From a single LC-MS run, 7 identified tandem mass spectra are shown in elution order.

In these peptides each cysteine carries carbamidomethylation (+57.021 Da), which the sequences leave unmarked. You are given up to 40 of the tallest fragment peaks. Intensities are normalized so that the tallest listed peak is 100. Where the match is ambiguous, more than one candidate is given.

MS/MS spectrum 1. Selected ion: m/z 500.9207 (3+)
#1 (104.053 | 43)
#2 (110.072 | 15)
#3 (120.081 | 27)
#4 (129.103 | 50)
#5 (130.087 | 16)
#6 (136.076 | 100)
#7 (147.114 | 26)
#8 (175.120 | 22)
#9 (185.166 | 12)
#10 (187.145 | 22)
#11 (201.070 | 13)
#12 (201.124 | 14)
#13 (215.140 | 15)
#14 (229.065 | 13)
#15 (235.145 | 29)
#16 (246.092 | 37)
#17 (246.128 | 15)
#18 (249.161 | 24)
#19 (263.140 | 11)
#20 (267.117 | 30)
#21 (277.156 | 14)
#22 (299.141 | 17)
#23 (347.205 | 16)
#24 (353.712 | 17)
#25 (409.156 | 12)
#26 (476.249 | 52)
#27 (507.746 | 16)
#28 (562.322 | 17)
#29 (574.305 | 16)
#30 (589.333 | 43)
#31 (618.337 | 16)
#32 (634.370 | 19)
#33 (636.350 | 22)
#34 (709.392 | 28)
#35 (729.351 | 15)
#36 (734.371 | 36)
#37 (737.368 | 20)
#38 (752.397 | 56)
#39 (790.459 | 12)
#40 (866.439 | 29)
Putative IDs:
* AAHVGLSMGDGTSVAK [fairly high, 90%]
Modifications: none
Ions assigned:
ion	m/z
immonium M	104.053
immonium H	110.072
y1-H2O	129.103
y1-NH3	130.087
y1	147.114
y2-NH3	201.124
y6	562.322
b7-H2O	618.337
b7	636.350
y8	734.371

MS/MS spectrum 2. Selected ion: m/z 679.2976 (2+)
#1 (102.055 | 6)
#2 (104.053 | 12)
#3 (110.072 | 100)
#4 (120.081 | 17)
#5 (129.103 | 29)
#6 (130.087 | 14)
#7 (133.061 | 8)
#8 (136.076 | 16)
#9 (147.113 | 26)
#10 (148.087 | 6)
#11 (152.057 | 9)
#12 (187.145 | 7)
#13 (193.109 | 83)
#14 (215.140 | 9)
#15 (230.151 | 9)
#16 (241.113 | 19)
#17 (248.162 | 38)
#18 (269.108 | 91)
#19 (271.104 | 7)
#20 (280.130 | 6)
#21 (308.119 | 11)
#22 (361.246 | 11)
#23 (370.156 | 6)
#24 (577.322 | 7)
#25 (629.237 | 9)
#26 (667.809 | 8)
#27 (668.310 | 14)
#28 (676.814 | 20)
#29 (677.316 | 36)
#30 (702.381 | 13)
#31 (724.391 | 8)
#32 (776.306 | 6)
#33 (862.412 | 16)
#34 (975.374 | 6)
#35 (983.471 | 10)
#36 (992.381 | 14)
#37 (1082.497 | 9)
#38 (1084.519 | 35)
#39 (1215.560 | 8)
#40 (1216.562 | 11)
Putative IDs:
* AGM[+15.9949]GYCGAANIEK [fairly high, 90%]
Modifications: oxidation on M3
Ions assigned:
ion	m/z
immonium E	102.055
immonium M	104.053
y1-H2O	129.103
y1-NH3	130.087
immonium Y	136.076
y1	147.113
y7	702.381
y8	862.412
y10	1082.497

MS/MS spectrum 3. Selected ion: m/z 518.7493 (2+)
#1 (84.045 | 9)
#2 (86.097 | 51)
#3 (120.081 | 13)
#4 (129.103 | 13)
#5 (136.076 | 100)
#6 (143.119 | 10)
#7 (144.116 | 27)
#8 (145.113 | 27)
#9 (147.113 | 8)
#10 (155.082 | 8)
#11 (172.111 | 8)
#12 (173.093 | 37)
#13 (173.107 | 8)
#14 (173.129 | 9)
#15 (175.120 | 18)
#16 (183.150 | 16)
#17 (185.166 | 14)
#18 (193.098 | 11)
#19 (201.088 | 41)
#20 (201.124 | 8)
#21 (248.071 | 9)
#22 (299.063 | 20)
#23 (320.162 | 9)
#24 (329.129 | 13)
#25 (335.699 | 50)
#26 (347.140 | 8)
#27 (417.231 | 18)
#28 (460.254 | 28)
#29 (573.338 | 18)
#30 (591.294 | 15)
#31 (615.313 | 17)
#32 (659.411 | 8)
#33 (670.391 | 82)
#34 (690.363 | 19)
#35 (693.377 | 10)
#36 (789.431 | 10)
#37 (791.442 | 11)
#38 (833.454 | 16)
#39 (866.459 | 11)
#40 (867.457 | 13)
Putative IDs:
* CSVVEVMGR [fairly high, 90%]
Modifications: only the fixed ones
Ions assigned:
ion	m/z
immonium E-H2O	84.045
y1	175.120
b2	248.071
b3-H2O	329.129
b3	347.140
y5	591.294
y6	690.363
y7	789.431

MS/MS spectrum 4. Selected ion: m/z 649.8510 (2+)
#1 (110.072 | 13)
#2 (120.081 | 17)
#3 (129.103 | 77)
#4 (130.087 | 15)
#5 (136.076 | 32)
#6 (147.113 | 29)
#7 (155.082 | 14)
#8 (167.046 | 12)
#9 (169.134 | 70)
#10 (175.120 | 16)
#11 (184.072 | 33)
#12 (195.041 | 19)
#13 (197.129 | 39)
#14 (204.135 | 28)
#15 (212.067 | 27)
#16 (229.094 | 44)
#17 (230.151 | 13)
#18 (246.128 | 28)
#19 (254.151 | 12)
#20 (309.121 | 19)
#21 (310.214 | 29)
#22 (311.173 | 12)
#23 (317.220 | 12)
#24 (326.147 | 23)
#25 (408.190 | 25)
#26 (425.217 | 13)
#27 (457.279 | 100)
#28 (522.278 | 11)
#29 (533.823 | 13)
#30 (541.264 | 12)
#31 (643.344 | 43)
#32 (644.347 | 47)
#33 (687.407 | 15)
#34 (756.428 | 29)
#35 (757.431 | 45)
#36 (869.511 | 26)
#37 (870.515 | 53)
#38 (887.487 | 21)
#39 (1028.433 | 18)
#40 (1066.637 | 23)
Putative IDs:
* [-17.0265]-QATKEAGEIAGLK [fairly high, 90%]
Modifications: cyclisation to pyroglutamate on the N-terminus
Ions assigned:
ion	m/z
y1-H2O	129.103
y1-NH3	130.087
y1	147.113
a2	155.082
y3	317.220
b5	541.264
y7	687.407
y9	887.487

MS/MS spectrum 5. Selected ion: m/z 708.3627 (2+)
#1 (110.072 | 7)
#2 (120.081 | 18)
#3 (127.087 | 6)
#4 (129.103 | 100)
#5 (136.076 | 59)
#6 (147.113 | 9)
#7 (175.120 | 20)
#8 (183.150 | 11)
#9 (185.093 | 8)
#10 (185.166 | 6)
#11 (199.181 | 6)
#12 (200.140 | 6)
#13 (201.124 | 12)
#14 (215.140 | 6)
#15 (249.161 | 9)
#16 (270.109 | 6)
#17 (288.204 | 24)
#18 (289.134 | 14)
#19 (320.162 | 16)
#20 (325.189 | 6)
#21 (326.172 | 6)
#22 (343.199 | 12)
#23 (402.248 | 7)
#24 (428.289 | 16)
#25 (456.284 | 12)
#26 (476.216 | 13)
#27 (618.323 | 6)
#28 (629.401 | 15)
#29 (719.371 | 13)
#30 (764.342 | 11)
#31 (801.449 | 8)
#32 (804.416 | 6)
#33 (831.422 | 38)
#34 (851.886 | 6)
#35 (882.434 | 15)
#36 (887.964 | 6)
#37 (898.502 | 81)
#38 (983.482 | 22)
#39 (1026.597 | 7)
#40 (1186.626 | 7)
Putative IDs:
* GVYITYTTDNLR [high, 99%]
Modifications: none
Ions assigned:
ion	m/z
a2	129.103
immonium Y	136.076
y1	175.120
internal IT	215.140
y2	288.204
b3	320.162
y3	402.248
y5	618.323
y6	719.371
y7	882.434
y8	983.482

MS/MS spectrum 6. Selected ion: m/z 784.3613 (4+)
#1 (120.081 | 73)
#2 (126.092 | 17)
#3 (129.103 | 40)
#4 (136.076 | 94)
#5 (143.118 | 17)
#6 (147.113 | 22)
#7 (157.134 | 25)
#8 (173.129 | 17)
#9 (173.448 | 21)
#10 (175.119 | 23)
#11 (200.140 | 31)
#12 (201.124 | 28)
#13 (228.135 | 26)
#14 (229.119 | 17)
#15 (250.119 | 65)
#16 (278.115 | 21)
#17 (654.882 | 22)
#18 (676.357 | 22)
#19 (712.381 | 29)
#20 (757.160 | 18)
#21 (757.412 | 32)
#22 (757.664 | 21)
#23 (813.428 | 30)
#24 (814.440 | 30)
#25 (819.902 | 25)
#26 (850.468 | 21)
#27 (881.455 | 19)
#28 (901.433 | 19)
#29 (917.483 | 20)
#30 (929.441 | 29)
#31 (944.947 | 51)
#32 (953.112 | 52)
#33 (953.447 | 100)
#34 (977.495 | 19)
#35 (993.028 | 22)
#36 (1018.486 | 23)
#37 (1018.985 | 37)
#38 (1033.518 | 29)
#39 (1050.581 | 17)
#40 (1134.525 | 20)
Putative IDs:
* NYASSHPENVFSYGNDRFVEIADEAFR [fairly high, 90%]
Modifications: none
Ions assigned:
ion	m/z
immonium F	120.081
immonium Y	136.076
y1	175.119
a2	250.119
b2	278.115
y14++	819.902
y15++	901.433
y24+++	929.441
y16++	944.947
y25+++	953.112
y25+++ isotope	953.447
y17++	1018.486
y17++ isotope	1018.985

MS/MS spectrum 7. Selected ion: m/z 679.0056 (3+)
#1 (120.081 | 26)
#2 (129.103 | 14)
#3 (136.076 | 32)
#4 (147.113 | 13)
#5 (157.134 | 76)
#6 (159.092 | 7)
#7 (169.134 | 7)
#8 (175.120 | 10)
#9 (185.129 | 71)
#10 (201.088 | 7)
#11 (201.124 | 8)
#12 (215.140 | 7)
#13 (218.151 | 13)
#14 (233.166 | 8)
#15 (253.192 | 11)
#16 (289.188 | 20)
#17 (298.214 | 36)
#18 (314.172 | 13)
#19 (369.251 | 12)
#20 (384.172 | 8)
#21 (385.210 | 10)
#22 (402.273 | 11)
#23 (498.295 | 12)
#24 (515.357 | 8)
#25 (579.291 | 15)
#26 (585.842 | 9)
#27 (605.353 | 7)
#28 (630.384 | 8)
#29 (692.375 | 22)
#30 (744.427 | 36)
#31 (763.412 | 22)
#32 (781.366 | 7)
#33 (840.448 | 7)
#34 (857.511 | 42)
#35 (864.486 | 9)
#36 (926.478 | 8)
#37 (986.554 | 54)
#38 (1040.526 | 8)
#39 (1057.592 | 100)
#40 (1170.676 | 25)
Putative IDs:
* QTHLWDITNYALEQFR [fairly high, 90%]
Modifications: none
Ions assigned:
ion	m/z
immonium F	120.081
immonium Y	136.076
immonium W	159.092
y1	175.120
y4	579.291
y5	692.375
y6	763.412
b6	781.366
y7	926.478
y8	1040.526

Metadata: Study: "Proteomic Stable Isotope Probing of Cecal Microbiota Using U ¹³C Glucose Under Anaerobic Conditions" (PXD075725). Recorded for this sample: organism: mouse cecal microbiota; treatment: 100% U-13C glucose labelling; medium: deoxygenated M9 medium with 0.3 g/L sodium thioglycolate; setting: anaerobic incubation. The protein sample was treated with trypsin for digestion. Acquisition details: instrument Orbitrap Fusion Lumos, fragmentation HCD.